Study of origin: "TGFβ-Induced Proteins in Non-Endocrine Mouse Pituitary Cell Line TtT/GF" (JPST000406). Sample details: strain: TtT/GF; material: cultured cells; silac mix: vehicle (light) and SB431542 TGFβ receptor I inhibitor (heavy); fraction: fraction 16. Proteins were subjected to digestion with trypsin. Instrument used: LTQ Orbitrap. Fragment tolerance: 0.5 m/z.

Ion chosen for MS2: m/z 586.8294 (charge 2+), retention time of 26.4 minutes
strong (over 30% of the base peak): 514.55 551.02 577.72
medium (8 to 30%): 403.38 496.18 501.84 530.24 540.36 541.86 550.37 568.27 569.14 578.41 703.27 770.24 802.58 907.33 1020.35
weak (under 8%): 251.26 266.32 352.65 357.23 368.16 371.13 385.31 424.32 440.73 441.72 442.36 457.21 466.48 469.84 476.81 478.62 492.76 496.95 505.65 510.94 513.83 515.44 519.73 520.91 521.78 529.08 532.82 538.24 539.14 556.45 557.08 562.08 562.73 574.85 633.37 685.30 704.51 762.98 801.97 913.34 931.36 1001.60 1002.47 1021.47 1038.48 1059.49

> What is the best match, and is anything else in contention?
{"IGAEVYHHLK[+6.0201]": "near certain, 99%"}

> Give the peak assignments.
371.13 = b4 | 403.38 = y3 | 501.84 = y8^2+ or b9-H2O^2+ | 530.24 = y9^2+ | 540.36 = y4 | 577.72 = precursor-H2O^2+ | 633.37 = b6 | 703.27 = y5 | 770.24 = b7 | 802.58 = y6 | 907.33 = b8 | 913.34 = y7-H2O | 931.36 = y7 | 1020.35 = b9 | 1021.47 = b9 iso1 | 1059.49 = y9